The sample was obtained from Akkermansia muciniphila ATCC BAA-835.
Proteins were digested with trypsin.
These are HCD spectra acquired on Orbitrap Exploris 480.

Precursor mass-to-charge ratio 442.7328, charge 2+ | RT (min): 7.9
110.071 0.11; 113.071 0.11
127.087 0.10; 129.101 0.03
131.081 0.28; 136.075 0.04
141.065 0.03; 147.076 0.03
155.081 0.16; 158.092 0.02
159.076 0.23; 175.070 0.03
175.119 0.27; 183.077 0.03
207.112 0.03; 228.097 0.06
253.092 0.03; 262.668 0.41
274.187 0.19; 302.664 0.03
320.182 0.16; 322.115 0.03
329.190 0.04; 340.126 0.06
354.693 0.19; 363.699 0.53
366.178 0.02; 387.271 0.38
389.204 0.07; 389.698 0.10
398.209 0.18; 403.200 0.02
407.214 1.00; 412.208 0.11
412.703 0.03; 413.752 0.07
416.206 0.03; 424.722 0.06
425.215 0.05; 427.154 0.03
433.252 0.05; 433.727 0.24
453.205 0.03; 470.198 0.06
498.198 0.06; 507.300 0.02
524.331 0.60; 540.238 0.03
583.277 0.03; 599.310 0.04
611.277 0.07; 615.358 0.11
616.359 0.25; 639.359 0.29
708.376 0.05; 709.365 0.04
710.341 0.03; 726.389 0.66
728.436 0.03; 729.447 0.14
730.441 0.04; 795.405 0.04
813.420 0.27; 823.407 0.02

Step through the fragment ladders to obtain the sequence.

Precursor: m/z 442.7328; charge: 2+; neutral mass: 883.451 Da.

y ladder, starting at 19.018 for water plus a proton, read from the C-terminus:
y1 175.119: +156.101 = R
y2 274.187: +99.068 = V
y3 387.271: +113.084 = L/I
y4 524.331: +137.060 = H
y5 639.359: +115.028 = D
y6 726.389: +87.030 = S
y7 813.420: +87.031 = S
Mass difference, last y ion to MH+: 71.04 = A

b ions, from the N-terminus, starting at a proton (1.007):
b2 159.076: +158.069 = a gap (could be A + S, or G + T, in either order)
b? 498.198: +339.122 = a gap (residues unknown)
b? 611.277: +113.079 = L/I
b? 710.341: +99.064 = V
Final b -> MH+ less water: 156.11 = R

The matching sequence is ASSDHLVR, which has a calculated mass of 883.451 Da. These steps cannot tell L from I.

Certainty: confident
Ions assigned: 110.071 Imm-H, 131.081 a(2), 141.065 b(2)-H2O, 147.076 int. SS-CO, 158.092 y(1)-NH3, 159.076 b(2), 175.070 int. SS, 175.119 y(1), 228.097 b(3)-H2O, 253.092 int. DH, 262.668 y(4) 2+, 274.187 y(2), 320.182 y(5) 2+, 322.115 int. SDH-H2O, 340.126 int. SDH, 354.693 y(6)-H2O 2+, 363.699 y(6) 2+, 366.178 int. DHL, 387.271 y(3), 398.209 y(7)-H2O 2+, 407.214 y(7) 2+, 427.154 int. SSDH, 433.727 parent-H2O 2+, 470.198 a(5), 498.198 b(5), 507.300 y(4)-NH3, 524.331 y(4), 611.277 b(6), 639.359 y(5), 708.376 y(6)-H2O, 709.365 y(6)-NH3, 710.341 b(7), 726.389 y(6), 795.405 y(7)-H2O, 813.420 y(7)